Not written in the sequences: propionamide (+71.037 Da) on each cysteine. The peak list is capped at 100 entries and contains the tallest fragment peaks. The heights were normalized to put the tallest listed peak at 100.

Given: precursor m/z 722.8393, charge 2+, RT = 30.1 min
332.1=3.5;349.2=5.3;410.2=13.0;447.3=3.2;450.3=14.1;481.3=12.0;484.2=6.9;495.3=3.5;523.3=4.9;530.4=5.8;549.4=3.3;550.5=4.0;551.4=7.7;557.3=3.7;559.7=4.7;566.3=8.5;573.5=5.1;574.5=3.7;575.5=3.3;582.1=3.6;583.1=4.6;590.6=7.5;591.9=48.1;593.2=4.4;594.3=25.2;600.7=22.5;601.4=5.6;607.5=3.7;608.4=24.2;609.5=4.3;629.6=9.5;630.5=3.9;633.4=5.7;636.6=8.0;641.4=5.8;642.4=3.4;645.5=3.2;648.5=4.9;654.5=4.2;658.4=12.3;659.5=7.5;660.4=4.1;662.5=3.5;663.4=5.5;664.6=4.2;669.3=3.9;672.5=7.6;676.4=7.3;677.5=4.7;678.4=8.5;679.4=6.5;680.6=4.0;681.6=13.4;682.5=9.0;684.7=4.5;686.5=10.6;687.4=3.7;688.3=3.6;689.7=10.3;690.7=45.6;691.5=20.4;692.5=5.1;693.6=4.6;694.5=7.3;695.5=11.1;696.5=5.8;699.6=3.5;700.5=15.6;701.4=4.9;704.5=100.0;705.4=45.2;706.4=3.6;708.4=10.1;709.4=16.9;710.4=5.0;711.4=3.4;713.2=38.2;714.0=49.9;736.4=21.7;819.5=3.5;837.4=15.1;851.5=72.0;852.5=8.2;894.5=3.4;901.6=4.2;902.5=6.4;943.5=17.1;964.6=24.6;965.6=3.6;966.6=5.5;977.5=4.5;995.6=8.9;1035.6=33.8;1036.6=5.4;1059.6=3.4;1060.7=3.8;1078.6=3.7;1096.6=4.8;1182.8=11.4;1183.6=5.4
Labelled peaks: y3 +SSR at 349.2; y4 +T at 450.3; y5 +T at 551.4; y6 +G at 608.4; y7 +Q at 736.4; y8 +D at 851.5; y9 +L at 964.6; y10 +A at 1035.6; y11 +M[Oxidation] at 1182.8; y11++ at 591.9; b3 +YVM[Oxidation] at 410.2; b4 +A at 481.3; b5 +L at 594.3; b6 +D at 709.4; b7 +Q at 837.4; b8 +G at 894.5; b9 +T at 995.6; b10 +T at 1096.6; b7-H2O at 819.5; b9-H2O at 977.5; b10-H2O at 1078.6; a5 at 566.3; precursor-H2O++ at 714.0; y6 13C at 609.5; b6 13C at 710.4; y8 13C at 852.5; y9 13C at 965.6; y10 13C at 1036.6
Potential peptides: {"YVM[Oxidation]ALDQGTTSSR": 0.99}
Mods: oxidation on M3
Monoisotopic mass: 1443.6664 Da
Precursor mass error: -1.6 ppm
Protein match: Glycerol kinase (glpK2, Q18BQ0)
Measured neutral mass: 1443.664 Da

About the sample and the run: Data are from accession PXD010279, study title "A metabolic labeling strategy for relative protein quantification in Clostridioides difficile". Taxon: Clostridioides difficile 630. The study establishes 15N metabolic labeling for relative protein quantification in Clostridioides difficile 630Δerm. Cytosolic proteomes of cells grown in complex medium (BHI) and two minimal media (CDMM, CDCM), harvested in late exponential and early stationary phase in biological triplicates, were spiked with a 15N-labelled heavy standard and compared with label-free quantification (NSAF, LFQ). Sample details: strain: 630Δerm; material: cells; extract: cytosolic protein fraction; medium: brain heart infusion (BHI) complex medium; time: late exponential phase; internal standard: 15N-labelled cells grown on 15N-CDCM. The sample was digested using trypsin. The measurements used LTQ Orbitrap Velos as the mass spectrometer and CID for fragmentation. Fragment m/z values are accurate only to about 0.5.